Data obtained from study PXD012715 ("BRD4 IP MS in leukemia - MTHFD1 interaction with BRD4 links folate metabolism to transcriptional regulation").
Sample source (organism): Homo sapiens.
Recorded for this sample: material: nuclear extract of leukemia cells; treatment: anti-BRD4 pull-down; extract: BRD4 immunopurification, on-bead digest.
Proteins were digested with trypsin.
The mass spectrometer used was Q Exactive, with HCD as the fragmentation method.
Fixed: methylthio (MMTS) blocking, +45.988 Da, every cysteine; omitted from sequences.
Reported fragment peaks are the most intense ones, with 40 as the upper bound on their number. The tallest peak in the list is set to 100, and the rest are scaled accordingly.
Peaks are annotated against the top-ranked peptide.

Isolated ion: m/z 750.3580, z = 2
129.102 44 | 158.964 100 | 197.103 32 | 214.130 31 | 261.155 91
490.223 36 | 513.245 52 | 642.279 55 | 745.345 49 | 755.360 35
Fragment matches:
261.155: y3 +GGK
490.223: y6 +GGD
745.345: y9 +PSA
214.130: b2 +GR
513.245: b5 +SPD
642.279: b6 +E
755.360: b7 +L
129.102: y1-H2O
197.103: b2-NH3
Proposed peptide: GRSPDELPSAGGDGGK
Posterior probability: 0.90
Mass error: +0.2 ppm
Matched intensity: 81%
Cleavages seen: 6 of 15
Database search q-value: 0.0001
From protein: Protein diaphanous homolog 1 (DIAPH1, O60610)
Protein positions: 20-35
Organism: Homo sapiens
Order taken from the database: G1-R2, S3-D5, P8-A10, G11-D13, G14-K16